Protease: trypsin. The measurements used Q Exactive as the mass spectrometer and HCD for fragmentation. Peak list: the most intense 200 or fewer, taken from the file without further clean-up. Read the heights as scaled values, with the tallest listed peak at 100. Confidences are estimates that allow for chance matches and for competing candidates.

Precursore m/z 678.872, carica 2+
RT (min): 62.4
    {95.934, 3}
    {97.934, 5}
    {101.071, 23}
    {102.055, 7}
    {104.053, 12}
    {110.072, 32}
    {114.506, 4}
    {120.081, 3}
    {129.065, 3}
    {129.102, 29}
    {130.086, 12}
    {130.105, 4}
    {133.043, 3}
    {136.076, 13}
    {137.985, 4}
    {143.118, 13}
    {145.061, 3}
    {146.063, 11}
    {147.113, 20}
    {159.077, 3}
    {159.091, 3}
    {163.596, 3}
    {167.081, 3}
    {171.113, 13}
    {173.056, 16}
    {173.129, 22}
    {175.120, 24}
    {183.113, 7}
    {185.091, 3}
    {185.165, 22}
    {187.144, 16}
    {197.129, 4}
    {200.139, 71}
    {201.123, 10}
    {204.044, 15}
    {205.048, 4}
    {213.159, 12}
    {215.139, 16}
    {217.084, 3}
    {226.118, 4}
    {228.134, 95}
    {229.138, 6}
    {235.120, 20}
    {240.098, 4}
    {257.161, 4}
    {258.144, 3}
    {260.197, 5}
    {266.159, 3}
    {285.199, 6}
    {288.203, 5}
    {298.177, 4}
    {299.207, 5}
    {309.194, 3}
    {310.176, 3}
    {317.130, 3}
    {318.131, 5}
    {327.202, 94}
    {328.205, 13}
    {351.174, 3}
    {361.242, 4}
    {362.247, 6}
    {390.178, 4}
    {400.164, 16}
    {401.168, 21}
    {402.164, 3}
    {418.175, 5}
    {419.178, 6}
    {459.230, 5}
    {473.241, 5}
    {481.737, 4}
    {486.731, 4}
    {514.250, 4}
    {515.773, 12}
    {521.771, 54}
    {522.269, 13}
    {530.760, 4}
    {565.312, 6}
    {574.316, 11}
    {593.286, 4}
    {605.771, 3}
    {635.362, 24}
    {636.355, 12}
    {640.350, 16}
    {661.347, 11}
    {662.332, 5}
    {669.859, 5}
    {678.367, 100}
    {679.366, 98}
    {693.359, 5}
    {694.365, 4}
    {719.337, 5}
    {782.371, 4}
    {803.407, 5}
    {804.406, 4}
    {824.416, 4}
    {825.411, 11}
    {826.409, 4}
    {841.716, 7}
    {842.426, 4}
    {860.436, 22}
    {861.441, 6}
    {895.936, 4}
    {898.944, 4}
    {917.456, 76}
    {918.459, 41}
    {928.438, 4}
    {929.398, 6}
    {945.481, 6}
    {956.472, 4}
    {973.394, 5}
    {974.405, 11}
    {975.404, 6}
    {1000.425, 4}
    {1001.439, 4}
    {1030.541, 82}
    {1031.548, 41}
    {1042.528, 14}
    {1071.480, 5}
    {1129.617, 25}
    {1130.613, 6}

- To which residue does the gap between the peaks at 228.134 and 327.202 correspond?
  They sit 99.068 apart, and that matches valine (V) (residue mass 99.068).

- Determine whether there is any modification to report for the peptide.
  No reportable modification.

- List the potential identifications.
  NLVIGGYGTGHIR [99%]

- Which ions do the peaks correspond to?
  imm H 110.072
imm Y 136.076
int. IG-28 143.118
int. GT 159.077
int. IG 171.113
y1 175.120
int. LV-28 185.165
a2 200.139
int. LV 213.159
b2 228.134
b2 13C 229.138
y2 288.203
a3 299.207
b3-18 309.194
b3-17 310.176
b3 327.202
b3 13C 328.205
y9^2 459.230
y10^2 515.773
y11^2 565.312
y6 640.350
p-18^2 669.859
y7 803.407
y7 13C 804.406
y8-18 842.426
y8 860.436
y8 13C 861.441
y9 917.456
y9 13C 918.459
y10 1030.541
y10 13C 1031.548
y11 1129.617
y11 13C 1130.613

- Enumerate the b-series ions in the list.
  b2 and b3.

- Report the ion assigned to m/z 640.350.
  m/z 640.350 is identified as y6, representing the last 6 residues (GTGHIR), charge 1+.

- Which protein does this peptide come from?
  WD repeat-containing protein 54 beta-propeller domain-containing protein (NEMVEDRAFT_v1g166198, A7S438), residues 216 to 228.

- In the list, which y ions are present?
  y1, y2, y6, y7, y8, y9, y10 and y11.